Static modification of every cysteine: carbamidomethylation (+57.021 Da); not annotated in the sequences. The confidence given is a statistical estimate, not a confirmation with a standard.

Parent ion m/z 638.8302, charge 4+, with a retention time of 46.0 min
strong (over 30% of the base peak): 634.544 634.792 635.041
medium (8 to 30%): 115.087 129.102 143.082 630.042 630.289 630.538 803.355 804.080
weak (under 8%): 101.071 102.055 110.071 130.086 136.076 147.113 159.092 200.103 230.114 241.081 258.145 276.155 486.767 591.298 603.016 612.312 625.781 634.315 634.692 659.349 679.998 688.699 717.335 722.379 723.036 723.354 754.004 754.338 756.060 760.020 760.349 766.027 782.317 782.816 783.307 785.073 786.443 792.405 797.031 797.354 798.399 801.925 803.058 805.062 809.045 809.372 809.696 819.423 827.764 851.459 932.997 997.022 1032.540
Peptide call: AAGSTTAQYVGEKAAQAKDATVQTGK
Reliability: 0.90
Mods: none
Molecular formula: C107H178N32O40
Mass error: +1.5 ppm
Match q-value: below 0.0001
Fragment assignments: 101.07 -> imm Q; 102.06 -> imm E; 115.09 -> a2; 129.10 -> y1-H2O; 130.09 -> y1-NH3; 136.08 -> imm Y; 143.08 -> b2; 147.11 -> y1; 200.10 -> b3; 258.15 -> y5-NH3²⁺; 688.70 -> y20³⁺; 722.38 -> y21³⁺; 756.06 -> y22³⁺; 785.07 -> y23³⁺; 801.93 -> y16²⁺; 804.08 -> y24³⁺; 819.42 -> y8; 827.76 -> y25³⁺; 851.46 -> y17²⁺; 933.00 -> y18²⁺; 997.02 -> y19²⁺; 1032.54 -> y20²⁺

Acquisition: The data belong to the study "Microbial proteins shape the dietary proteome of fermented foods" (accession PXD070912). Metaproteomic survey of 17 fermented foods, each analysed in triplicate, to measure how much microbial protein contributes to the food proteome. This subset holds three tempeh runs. Experimental condition: material: tempeh; extract: SDS lysate, S-Trap tryptic peptides. The digesting enzyme was trypsin. The instrument was Orbitrap Exploris 480, and the fragmentation method was HCD.